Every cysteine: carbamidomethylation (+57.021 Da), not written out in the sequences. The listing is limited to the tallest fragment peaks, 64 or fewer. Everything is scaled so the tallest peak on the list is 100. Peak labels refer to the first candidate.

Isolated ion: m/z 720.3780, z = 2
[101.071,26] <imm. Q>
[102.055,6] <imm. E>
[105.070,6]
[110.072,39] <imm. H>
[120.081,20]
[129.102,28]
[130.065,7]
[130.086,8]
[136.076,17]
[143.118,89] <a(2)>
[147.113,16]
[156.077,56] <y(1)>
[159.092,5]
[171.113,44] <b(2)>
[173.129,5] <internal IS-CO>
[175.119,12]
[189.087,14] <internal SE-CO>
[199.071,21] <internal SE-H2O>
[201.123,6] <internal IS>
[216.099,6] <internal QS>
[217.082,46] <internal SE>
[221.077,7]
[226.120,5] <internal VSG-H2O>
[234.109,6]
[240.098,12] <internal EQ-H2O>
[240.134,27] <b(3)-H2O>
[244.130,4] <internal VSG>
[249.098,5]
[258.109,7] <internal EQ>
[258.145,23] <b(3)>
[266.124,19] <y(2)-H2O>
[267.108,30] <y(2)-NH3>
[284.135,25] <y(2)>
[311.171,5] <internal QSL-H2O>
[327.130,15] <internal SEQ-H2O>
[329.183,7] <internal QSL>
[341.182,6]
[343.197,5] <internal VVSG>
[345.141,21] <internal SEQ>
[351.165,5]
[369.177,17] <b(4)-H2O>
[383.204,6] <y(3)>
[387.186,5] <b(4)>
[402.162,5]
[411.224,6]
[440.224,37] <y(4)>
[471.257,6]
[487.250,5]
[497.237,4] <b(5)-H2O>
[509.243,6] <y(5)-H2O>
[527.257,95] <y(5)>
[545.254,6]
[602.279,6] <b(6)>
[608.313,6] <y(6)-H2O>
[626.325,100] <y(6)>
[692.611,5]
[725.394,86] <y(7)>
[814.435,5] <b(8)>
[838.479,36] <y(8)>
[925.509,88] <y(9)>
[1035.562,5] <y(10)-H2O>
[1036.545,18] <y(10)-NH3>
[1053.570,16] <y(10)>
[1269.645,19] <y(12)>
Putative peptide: GISEQSLVVSGVQH
Match confidence: secure
PTMs: none
Error: -0.1 ppm
Share of listed intensity explained: 86%
Cleavages seen: 12 of 13
Organism: Homo sapiens
Precursor neutral mass: 1438.741 Da

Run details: organism=Homo sapiens. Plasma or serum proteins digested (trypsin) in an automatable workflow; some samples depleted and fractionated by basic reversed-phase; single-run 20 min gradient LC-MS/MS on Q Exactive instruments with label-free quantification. Sample conditions: extract: depleted plasma, basic reversed-phase peptide fraction; fraction: 7. Fragmentation was done with HCD.